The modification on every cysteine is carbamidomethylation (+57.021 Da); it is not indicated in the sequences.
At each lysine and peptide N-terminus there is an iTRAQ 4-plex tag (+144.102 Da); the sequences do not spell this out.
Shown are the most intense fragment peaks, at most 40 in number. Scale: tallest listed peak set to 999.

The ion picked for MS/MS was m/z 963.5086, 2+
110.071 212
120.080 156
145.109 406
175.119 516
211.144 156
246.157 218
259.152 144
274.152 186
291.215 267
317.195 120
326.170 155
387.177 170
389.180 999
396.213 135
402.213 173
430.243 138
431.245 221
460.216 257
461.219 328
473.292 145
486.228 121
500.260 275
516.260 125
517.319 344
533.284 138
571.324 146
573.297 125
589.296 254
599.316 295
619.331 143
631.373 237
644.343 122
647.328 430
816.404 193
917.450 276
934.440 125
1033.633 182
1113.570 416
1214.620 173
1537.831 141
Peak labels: {"175.119": "y1 +R", "533.284": "y4 +NPF", "917.450": "y8", "1113.570": "y10 +PV", "1214.620": "y11 +T", "1537.831": "y14 +PLL", "274.152": "b1 +E", "389.180": "b2 +D", "486.228": "b3 +P", "599.316": "b4 +L", "402.213": "y3-NH3", "516.260": "y4-NH3", "246.157": "a1", "571.324": "a4", "211.144": "internal PL", "326.170": "internal DPL", "120.080": "imm. F", "145.109": "tag ion"}
Peptide: EDPLLTPVPASENPFR (99%)
Formula: C84[13C]3H136N21[15N]O27
Calculated monoisotopic mass: 1925.0016 Da
Mass error: +0.5 ppm
Share of listed intensity explained: 51%
Bond coverage: 9 of 15
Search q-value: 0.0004
Precursor neutral mass: 1925.003 Da
Stretches of unproven order: P7-V8, P9-E12, N13-F15

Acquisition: Species: Mus musculus. Experimental condition: material: sperm; itraq mix: Cmtm4 knockout and wild type. Protease for the digest: trypsin. Instrument used: Q Exactive.